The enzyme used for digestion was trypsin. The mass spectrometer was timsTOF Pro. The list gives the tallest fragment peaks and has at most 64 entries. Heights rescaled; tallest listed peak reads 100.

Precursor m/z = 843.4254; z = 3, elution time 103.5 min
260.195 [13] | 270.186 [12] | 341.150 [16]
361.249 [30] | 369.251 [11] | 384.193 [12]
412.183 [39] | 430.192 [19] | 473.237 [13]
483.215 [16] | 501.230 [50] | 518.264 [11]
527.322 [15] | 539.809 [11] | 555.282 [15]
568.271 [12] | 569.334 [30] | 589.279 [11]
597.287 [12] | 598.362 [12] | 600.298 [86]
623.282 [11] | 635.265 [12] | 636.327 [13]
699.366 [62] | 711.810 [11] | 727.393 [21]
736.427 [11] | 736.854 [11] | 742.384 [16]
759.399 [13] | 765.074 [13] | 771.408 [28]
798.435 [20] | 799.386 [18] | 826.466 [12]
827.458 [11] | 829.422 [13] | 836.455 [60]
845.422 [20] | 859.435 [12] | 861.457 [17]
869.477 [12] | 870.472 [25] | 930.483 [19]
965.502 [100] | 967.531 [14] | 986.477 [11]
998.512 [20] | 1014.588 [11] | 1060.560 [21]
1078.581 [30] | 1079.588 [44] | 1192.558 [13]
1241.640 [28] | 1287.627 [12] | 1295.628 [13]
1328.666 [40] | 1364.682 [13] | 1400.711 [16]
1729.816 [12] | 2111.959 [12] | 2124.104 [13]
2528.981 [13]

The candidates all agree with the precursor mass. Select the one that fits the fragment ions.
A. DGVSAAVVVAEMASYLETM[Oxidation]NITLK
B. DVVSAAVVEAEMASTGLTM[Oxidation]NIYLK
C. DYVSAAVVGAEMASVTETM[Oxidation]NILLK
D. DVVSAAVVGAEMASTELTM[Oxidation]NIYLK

Best fit: A

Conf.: 99%
Assigned peaks: y2+ 260.20 | b4-H2O+ 341.15 | y3+ 361.25 | int. AVVV 369.25 | b5-H2O+ 412.18 | b5+ 430.19 | a6+ 473.24 | b6-H2O+ 483.22 | b6+ 501.23 | b7+ 600.30 | b8+ 699.37 | b9+ 798.44 | y7+ 836.46 | b10+ 869.48 | y8+ 965.50 | b11+ 998.51 | y9-CH4SO+ 1014.59 | y9-H2O+ 1060.56 | y9+ 1078.58 | y10+ 1241.64 | b14+ 1287.63 | y11+ 1328.67